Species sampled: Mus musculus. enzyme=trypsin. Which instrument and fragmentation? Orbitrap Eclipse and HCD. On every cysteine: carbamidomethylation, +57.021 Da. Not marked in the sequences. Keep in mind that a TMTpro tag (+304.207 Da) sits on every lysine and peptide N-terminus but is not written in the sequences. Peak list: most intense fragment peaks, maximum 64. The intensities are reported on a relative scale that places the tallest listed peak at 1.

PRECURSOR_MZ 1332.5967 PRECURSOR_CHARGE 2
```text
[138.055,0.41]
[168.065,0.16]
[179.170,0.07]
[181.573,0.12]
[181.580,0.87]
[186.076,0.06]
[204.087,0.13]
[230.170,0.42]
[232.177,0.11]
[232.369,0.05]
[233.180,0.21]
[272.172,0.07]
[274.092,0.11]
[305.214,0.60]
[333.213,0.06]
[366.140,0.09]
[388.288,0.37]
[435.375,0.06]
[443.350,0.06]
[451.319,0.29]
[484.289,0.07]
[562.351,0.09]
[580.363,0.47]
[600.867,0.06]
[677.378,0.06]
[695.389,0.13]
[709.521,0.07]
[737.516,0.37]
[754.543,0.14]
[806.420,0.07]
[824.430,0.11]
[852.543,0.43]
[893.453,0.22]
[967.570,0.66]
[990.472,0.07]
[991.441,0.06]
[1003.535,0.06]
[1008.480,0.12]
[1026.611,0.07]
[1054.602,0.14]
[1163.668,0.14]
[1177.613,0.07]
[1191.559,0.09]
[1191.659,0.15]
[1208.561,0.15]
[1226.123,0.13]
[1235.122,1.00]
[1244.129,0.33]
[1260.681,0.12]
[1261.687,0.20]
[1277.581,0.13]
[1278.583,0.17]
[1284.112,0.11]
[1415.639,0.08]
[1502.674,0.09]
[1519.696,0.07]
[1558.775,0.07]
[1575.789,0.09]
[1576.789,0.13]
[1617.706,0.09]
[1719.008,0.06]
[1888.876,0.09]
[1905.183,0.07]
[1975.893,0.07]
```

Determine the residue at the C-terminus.
Lysine, i.e. K.

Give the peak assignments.
451.319: y1 +K
580.363: y2 +E
695.389: y3 +D
824.430: y4 +E
737.516: b1 +K
852.543: b2 +D
967.570: b3 +D
1054.602: b4 +S
1191.659: b5 +H
562.351: y2-H2O
677.378: y3-H2O
806.420: y4-H2O
893.453: y5-H3PO4
1008.480: y6-H3PO4
1208.561: y8-H3PO4
1260.681: b6-H3PO4
1575.789: b9-H3PO4
709.521: a1
1026.611: a4
1163.668: a5
305.214: whole tag
1576.789: b9-H3PO4 13C

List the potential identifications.
KDDSHS[+79.9663]AEDS[+79.9663]EDEK (99%)

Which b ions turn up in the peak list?
b1, b2, b3, b4 and b5.

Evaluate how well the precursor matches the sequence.
That is an error of -1.3 ppm, since the calculated m/z is 1332.5984.

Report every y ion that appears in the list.
y1, y2, y3 and y4.